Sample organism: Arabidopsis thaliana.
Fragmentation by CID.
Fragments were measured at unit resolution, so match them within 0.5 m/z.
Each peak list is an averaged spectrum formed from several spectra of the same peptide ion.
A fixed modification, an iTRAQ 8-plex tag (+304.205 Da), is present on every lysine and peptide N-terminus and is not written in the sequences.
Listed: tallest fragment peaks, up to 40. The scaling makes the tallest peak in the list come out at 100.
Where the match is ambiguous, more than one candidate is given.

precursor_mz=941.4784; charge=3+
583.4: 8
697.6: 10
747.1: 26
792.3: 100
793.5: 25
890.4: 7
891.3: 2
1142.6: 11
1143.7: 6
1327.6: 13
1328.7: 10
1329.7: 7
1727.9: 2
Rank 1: QDEDPRPPDNPDNPYGFLK
Estimated probability: 60%
Labelled peaks:
792.3: b4 or y11^2
1142.6: y7 or b7